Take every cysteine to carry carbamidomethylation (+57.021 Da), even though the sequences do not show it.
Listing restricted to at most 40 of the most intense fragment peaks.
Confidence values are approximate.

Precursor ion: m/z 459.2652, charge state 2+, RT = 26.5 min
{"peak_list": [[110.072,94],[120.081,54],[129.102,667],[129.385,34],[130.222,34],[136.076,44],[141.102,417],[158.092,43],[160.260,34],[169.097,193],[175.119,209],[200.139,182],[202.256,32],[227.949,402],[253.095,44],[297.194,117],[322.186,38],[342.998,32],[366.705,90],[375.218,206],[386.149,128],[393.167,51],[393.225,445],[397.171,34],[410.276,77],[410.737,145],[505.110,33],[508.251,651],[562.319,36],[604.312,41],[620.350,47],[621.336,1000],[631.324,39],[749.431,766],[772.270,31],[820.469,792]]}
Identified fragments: 120.081 -> imm(F), 141.102 -> a2, 158.092 -> y1-NH3, 169.097 -> b2, 175.119 -> y1, 200.139 -> internal AK, 297.194 -> b3, 322.186 -> y2, 366.705 -> y6-NH3²⁺, 375.218 -> y6²⁺, 393.225 -> y3, 410.276 -> b4, 410.737 -> y7²⁺, 508.251 -> y4, 604.312 -> y5-NH3, 621.336 -> y5, 749.431 -> y6, 820.469 -> y7
Likeliest peptide: PAKIDAFR
Confidence in the match: confident, 99%
Mods: none | Elemental formula: C42H68N12O11 | Precursor mass error: +3.0 ppm | Backbone bonds with an ion: 7 of 7 | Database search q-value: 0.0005 | Source protein: Phosphoglycerate kinase 1 (Pgk1, P09411) | Residues: 144-151 | Organism: Mus musculus | Neutral mass: 916.516 Da | Termini: one end was not made by the enzyme | Residues the ladder does not order: none

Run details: Organisms in this study: Mus musculus and Heterocephalus glaber. Recorded for this sample: extract: in-gel tryptic digest. Digestion enzyme: trypsin. MS instrument: Orbitrap Exploris 480 | fragmentation: HCD.